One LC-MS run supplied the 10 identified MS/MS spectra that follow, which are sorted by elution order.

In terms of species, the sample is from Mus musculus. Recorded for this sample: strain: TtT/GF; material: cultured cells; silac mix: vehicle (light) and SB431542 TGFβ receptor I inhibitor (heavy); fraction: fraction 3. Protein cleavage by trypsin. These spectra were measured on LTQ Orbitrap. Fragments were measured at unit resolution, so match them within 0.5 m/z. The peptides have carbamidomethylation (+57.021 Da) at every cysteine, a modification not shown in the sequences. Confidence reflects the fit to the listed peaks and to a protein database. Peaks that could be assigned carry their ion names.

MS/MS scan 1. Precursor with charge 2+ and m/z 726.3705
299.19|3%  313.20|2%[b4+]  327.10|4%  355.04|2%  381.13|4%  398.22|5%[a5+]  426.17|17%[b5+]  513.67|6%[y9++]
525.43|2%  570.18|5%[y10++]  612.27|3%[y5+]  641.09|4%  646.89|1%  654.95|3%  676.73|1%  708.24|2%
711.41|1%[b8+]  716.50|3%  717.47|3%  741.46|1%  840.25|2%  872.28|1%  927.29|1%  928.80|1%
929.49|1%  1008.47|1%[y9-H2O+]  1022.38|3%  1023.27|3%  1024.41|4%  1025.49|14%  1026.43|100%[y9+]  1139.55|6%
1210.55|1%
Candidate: VAAALPGMESTQDR(+6) (99%)

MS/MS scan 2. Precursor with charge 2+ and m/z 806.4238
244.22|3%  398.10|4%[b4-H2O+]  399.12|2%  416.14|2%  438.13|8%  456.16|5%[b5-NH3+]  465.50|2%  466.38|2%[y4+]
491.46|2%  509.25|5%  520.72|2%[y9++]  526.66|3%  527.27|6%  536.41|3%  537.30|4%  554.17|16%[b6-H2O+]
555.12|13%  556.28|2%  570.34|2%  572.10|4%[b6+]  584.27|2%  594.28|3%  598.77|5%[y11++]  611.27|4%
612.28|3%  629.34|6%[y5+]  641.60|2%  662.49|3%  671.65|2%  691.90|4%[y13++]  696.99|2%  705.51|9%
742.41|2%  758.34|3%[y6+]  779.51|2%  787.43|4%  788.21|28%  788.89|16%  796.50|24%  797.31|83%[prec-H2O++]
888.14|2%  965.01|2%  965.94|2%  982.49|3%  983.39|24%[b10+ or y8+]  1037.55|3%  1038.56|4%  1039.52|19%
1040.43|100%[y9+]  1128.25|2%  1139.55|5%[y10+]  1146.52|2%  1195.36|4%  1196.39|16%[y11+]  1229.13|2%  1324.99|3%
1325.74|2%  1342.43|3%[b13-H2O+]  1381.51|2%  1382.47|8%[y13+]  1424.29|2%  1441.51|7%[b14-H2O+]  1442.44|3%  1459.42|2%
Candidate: QTGEGVGPQEYTLVK(+6) (99%)

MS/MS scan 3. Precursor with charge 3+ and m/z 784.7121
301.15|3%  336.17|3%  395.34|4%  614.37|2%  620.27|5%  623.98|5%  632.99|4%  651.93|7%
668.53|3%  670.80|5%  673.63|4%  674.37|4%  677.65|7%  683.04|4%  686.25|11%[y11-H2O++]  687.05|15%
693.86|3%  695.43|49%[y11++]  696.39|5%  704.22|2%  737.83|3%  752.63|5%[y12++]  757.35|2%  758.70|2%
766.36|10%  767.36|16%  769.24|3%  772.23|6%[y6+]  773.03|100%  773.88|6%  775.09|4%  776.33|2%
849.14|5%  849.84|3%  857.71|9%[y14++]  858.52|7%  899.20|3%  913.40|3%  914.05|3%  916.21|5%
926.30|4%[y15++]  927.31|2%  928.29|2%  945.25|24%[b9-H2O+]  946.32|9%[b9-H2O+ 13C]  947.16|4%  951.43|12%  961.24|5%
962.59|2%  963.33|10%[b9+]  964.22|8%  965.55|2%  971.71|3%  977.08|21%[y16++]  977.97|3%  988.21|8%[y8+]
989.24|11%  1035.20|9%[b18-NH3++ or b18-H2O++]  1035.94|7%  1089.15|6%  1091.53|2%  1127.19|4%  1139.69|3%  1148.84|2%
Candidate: ENGVTHPIDYHTTDYVDEIK(+6) (99%)

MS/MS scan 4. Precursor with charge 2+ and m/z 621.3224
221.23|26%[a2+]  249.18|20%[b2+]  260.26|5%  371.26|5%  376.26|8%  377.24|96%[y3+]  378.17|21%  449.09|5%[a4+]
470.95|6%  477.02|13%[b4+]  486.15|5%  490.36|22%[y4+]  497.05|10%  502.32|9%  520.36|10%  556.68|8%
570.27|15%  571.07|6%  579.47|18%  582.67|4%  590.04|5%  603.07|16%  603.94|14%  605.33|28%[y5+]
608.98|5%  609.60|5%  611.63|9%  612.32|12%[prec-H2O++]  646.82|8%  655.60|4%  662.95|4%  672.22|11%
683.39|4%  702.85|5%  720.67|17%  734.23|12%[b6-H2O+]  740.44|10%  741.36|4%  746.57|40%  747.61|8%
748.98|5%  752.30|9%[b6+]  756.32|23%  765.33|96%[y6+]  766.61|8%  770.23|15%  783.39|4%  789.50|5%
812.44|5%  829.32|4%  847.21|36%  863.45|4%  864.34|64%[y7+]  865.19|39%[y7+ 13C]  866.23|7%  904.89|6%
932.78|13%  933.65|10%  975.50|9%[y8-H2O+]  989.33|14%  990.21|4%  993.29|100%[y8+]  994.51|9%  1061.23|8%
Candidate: TFEVCDLPVR(+6) (99%)

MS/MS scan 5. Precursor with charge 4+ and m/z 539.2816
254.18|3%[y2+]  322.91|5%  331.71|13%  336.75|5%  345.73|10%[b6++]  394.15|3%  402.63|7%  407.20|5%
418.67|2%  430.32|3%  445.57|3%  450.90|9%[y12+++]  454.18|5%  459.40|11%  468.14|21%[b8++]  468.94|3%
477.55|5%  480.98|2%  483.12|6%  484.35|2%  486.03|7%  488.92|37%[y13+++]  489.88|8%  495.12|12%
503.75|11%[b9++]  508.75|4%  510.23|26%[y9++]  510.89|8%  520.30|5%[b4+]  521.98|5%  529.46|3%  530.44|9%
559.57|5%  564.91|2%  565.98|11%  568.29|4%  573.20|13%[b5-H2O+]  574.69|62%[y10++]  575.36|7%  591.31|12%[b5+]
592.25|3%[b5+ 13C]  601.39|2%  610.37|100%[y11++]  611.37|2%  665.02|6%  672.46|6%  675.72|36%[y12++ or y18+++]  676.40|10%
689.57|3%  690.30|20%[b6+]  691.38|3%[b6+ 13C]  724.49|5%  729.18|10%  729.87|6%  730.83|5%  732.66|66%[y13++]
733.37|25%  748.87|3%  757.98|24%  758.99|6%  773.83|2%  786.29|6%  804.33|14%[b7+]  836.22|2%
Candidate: ER(+6)VEAVNMAEGIIHDTETK(+6) (99%)

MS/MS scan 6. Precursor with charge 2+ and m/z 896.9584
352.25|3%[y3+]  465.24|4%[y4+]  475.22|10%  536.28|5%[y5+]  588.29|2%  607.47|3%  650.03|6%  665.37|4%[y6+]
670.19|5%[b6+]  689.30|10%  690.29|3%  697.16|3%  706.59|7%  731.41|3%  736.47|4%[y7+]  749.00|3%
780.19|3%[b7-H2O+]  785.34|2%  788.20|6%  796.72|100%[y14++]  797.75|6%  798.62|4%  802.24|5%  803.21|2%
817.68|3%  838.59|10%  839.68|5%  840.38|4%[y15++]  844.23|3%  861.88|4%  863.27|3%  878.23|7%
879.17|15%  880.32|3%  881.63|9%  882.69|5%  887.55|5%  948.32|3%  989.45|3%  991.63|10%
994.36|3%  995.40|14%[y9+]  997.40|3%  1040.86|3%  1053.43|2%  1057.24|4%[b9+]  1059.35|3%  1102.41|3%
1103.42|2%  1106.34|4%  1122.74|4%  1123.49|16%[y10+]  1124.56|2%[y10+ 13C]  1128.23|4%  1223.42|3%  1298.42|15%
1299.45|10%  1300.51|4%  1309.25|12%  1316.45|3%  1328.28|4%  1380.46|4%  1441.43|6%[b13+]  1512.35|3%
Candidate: ISPDAWQVCAEALAQK(+6) (99%)

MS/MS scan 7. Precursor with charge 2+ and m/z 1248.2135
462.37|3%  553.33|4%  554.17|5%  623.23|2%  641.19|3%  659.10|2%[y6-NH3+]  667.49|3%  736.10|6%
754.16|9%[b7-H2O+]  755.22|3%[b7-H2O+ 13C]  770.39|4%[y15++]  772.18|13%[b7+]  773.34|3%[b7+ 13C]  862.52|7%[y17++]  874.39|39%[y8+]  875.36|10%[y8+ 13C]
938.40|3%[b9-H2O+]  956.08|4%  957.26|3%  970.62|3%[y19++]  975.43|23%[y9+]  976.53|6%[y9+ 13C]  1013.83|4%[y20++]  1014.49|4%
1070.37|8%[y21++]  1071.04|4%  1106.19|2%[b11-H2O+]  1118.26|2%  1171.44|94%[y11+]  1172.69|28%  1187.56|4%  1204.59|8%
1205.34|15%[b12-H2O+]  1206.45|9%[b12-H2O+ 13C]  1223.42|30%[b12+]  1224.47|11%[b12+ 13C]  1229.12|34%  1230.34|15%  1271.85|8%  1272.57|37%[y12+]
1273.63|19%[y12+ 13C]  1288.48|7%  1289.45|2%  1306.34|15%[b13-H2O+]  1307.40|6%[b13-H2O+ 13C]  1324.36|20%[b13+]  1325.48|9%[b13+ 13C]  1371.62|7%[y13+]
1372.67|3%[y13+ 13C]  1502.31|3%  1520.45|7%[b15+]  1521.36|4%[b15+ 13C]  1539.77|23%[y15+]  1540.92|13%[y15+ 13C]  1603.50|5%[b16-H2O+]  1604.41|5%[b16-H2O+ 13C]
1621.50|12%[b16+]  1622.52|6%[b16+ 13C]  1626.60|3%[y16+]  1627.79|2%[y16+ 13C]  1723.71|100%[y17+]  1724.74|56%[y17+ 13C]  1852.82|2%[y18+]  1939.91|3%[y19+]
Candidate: ELILSSEPSPAVTPVTPTTLIAPR(+6) (99%)

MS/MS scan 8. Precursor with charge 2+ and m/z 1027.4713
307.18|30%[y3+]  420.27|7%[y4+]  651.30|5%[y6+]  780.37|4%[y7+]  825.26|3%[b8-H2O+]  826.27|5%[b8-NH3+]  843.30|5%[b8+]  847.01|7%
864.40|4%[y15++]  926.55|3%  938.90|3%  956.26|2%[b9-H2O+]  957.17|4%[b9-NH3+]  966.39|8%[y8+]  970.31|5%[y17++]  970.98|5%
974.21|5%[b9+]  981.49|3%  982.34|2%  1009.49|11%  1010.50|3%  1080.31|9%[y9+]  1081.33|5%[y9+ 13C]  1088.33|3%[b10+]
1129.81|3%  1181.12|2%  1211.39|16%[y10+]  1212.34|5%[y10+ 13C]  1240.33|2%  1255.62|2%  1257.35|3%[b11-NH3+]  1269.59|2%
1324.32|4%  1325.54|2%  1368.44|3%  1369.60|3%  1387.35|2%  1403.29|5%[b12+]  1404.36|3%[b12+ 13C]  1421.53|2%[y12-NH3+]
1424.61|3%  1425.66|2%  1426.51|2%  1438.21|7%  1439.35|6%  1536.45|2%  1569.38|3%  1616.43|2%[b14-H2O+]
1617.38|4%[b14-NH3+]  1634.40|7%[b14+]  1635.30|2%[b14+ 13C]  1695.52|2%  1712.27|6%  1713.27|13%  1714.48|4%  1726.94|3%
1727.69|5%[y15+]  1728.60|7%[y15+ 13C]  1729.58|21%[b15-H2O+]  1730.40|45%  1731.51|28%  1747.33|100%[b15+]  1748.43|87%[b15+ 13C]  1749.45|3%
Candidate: NPDGTMNLMNWECAIPGK(+6) (99%)

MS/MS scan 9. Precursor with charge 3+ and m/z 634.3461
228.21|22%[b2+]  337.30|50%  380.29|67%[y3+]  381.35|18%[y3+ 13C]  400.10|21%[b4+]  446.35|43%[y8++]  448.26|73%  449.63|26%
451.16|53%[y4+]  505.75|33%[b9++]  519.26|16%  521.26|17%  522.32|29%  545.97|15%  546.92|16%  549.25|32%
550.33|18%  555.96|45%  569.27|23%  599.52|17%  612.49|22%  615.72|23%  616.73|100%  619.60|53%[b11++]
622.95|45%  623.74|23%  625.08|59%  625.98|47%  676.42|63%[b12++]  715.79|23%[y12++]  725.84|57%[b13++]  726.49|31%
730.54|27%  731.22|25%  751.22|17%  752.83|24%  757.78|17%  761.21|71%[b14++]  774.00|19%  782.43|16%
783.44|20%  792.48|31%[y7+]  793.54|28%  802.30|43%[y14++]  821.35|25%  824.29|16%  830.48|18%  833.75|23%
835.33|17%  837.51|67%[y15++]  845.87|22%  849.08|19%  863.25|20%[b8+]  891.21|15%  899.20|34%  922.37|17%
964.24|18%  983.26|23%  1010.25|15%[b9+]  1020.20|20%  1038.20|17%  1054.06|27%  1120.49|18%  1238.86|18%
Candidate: NLATAYDNFVELVANLK(+6) (99%)

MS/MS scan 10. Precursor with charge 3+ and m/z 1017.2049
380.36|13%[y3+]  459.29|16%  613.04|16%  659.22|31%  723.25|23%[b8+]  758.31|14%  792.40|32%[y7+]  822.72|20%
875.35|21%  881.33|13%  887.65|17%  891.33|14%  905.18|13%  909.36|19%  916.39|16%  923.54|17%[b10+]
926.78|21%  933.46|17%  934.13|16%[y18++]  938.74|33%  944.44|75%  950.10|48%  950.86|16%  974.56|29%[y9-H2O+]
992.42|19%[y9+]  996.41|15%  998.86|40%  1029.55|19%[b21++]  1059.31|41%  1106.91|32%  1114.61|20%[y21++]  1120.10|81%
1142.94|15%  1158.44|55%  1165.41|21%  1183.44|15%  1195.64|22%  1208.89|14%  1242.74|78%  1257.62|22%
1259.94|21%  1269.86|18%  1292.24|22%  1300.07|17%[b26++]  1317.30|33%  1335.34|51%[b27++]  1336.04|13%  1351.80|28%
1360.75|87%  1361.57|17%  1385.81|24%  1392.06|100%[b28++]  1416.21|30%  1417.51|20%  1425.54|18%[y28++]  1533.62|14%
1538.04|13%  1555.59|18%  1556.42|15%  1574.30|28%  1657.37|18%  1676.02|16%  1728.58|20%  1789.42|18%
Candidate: TVPPAVTGVTFLSGGQSEEEASINLNAINK(+6) (90%)